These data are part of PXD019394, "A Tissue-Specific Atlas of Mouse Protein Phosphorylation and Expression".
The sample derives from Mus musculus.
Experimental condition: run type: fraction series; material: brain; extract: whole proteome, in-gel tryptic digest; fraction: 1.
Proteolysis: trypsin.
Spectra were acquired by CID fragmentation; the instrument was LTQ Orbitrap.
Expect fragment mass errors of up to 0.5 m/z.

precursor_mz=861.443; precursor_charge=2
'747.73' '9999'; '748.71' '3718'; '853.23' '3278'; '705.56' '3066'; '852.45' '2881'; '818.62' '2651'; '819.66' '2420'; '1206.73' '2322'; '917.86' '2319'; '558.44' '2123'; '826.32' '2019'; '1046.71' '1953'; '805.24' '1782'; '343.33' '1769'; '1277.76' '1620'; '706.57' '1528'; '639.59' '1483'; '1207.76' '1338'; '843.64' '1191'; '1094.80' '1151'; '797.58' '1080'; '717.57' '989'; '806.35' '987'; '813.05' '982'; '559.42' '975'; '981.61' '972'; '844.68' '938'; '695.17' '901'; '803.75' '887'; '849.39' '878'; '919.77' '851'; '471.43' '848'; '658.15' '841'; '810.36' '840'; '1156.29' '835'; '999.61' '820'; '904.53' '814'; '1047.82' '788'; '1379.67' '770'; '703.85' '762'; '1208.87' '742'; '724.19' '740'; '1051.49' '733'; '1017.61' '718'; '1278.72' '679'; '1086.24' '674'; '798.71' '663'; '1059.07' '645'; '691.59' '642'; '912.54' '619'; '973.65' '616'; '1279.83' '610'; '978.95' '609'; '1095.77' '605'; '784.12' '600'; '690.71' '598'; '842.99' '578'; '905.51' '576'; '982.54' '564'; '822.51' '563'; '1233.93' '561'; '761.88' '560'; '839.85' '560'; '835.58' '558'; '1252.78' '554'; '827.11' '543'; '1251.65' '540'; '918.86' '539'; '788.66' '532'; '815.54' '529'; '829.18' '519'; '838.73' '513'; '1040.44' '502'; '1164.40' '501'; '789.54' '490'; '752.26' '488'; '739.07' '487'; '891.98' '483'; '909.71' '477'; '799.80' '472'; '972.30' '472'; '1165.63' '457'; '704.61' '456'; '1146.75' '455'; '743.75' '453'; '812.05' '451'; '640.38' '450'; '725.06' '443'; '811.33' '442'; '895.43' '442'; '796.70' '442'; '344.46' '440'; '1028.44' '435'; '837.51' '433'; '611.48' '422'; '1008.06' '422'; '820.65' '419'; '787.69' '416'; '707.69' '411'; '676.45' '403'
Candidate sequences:
* LDSEAC[Carbamidomethyl]EVLFSKPVK: 99%
Molecular formula: C76H124N18O25S; Monoisotopic mass: 1720.8706 Da; Bonds covered: 9 of 14; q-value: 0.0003; Source protein: E3 ubiquitin-protein ligase UBR4 (Ubr4, A2AN08); Protein's organism: Mus musculus; Neutral mass: 1720.871 Da
Ions assigned:
ion	m/z
y3	343.33
y4	471.43
y5	558.44
y5 iso1	559.42
y11 2+	639.59
b6	676.45
y6	705.56
y6 iso1	706.57
y13 2+	747.73
b7 or y14 2+	805.24
y7	818.62
parent-H2O 2+	852.45
b8	904.53
b8 iso1	905.51
b9-H2O	999.61
b9	1017.61
y9	1046.71
y9 iso1	1047.82
y10	1206.73
y10 iso1	1207.76
b11	1251.65
y11	1277.76
y11 iso1	1278.72
b12	1379.67